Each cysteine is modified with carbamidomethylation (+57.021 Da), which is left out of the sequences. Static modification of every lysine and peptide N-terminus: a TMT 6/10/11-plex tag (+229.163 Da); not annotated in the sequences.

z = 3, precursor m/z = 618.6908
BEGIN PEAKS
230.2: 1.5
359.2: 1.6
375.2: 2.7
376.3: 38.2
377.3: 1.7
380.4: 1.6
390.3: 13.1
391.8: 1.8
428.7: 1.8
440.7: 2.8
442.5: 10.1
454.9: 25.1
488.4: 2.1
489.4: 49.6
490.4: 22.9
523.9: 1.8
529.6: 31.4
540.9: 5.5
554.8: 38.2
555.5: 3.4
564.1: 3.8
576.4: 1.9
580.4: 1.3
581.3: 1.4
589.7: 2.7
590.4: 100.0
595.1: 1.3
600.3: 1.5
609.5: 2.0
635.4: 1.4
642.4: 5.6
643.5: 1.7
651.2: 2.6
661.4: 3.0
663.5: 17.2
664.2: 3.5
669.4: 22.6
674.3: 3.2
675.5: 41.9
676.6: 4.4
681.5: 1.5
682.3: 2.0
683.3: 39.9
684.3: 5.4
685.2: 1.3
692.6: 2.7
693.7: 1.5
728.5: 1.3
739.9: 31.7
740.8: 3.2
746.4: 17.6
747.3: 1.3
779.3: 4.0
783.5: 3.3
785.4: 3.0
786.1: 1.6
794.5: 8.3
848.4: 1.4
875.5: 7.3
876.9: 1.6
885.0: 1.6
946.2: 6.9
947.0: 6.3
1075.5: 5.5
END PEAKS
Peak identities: y1 (376.3) | y1 isotope (377.3) | b5++ (390.3) | y9+++ (442.5) | b6++ (454.9) | y2 (489.4) | b3 or y7-H2O++ (529.6) | b8++ (554.8) | b9++ (590.4) | b4 (642.4) | b4 isotope (643.5) | y9++ (663.5) | b10-H2O++ (674.3) | y3 (675.5) | y3 isotope (676.6) | b10++ (683.3) | b11++ (739.9) | y4 (746.4) | y4 isotope (747.3) | b5 (779.3) | y5 (875.5) | y7 (1075.5)
Putative peptide: LADLHEAEAWIK [99%]
PTMs: only the fixed ones | Molecular formula: C80[13C]8H138N18[15N]2O23 | Mass error: +2.9 ppm | Intensity explained: 76% | Backbone bonds with an ion: 9 of 11 | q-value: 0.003 | Protein: Spectrin alpha chain, erythrocytic 1 (Spta1, P08032) | Location: 903-914 | Taxon: Mus musculus | Observed mass: 1853.051 Da | Specificity: one end was not made by the enzyme

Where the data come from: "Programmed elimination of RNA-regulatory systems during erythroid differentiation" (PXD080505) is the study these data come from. Organisms in this study: Homo sapiens and Mus musculus. The sample: material: sorted blood reticulocytes; method: TMT multiplexed, SPS-MS3 with FAIMS; fraction: BPRP fraction 07. Digestion enzyme: trypsin. Frag. method: CID. Fragments were measured at unit resolution, so match them within 0.5 m/z.